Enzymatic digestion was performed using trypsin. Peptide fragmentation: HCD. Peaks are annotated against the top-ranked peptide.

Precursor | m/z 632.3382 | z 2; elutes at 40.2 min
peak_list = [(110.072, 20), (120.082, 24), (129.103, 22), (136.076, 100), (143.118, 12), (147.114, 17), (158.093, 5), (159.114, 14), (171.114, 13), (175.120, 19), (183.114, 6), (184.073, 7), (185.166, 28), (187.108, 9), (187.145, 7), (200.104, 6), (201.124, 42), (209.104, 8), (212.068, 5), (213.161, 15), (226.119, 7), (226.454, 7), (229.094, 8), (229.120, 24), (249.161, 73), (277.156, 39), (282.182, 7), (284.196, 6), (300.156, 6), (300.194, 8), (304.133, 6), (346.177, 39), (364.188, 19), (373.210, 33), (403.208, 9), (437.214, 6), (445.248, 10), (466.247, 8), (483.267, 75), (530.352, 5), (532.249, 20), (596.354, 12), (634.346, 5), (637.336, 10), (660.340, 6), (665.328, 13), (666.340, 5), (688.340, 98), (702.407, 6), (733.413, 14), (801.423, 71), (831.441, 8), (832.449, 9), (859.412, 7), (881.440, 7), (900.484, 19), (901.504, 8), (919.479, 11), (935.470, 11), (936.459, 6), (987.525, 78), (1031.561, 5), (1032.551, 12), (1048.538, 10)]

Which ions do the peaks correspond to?
y1: 175.120
y3: 403.208
y4: 532.249
y6: 688.340
y7: 801.423
y9: 987.525
b2: 277.156
b3: 364.188
y1-NH3: 158.093
b3-H2O: 346.177
b4-H2O: 445.248
a2: 249.161
internal LG-CO: 143.118
internal SV-CO: 159.114
internal LG: 171.114
internal LS-H2O: 183.114
internal VL-CO: 185.166
internal SV: 187.108
internal LS: 201.124
internal VL: 213.161
internal NN: 229.094
internal VE: 229.120
internal LSV-H2O: 282.182
internal LSV: 300.194
Y immonium: 136.076

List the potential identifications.
YLSVLGVENNR 0.99

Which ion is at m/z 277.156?
m/z: 277.156 | Ion: b2 | Description: the first 2 residues (YL), charge 1+

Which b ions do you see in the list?
b2 and b3.